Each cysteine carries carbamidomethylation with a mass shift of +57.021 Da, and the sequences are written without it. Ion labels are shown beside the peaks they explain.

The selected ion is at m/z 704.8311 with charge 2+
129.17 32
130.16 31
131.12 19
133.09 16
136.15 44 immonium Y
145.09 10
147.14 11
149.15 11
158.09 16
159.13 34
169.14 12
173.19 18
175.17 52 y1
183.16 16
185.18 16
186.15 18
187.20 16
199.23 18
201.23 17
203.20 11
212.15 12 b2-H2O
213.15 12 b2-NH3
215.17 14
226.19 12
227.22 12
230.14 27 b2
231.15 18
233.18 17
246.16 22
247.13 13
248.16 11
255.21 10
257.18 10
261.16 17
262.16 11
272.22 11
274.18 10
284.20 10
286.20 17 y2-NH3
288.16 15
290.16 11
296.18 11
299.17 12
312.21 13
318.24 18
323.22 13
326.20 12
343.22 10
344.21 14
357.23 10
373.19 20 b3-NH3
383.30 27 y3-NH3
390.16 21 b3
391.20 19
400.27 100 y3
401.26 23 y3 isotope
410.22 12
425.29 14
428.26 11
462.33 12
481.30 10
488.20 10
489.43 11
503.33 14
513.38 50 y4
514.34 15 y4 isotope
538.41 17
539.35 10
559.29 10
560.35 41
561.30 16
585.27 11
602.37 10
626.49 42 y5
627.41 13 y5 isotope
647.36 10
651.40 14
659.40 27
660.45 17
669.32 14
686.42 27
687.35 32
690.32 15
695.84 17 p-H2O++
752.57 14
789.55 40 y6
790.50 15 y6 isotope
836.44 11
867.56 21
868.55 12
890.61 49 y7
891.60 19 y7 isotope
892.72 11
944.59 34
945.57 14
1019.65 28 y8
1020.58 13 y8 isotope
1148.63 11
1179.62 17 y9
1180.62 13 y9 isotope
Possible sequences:
- NDCETYLLPQR - almost certain, 99%
Modifications: only the fixed ones | Molecular formula: C59H93N17O21S | Precursor mass error: +1.7 ppm | Cleavages seen: 8 of 10 | Residues whose order the peaks leave open: N1-D2, P9-Q10

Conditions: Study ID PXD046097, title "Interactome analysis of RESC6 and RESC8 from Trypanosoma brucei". Source species: Trypanosoma brucei. Sample details: strain: procyclic form 29-13; material: mitochondrial extract; extract: streptavidin pulldown of biotinylated proteins; genotype: RESC6-TurboID, RESC14 RNAi. The proteins had been digested by trypsin. Instrument and fragmentation method: Orbitrap Fusion Lumos, HCD. Expect fragment mass errors of up to 0.5 m/z.